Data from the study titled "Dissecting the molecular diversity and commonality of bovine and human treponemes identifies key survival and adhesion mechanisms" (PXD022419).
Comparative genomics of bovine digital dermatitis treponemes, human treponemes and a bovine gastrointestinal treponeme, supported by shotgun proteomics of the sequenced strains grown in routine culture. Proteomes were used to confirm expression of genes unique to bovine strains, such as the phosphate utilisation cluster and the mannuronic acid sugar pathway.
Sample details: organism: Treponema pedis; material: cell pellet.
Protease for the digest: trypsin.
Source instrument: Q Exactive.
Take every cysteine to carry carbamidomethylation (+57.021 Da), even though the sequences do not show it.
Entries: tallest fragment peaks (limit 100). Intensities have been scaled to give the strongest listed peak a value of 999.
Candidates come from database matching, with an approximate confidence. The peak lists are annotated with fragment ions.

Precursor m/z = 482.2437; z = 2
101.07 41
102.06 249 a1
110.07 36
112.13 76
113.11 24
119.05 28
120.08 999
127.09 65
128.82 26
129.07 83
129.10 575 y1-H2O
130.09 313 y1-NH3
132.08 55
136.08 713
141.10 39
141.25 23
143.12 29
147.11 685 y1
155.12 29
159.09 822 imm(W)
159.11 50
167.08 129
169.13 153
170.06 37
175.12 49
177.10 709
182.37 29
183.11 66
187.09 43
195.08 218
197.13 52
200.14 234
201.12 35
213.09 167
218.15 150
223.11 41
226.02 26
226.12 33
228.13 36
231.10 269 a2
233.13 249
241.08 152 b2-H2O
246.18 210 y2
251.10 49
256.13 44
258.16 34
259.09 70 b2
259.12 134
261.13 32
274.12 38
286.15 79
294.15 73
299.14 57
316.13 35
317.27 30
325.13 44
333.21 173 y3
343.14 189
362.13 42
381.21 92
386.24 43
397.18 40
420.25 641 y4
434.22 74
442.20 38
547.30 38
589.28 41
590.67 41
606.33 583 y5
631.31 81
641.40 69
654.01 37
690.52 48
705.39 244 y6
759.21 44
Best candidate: EEVWSSVK, 0.99
Formula: C43H66N10O15 | Calculated monoisotopic mass: 962.4709 Da | Mass error: +2.0 ppm | Share of listed intensity explained: 44% | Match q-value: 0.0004 | Neutral mass: 962.473 Da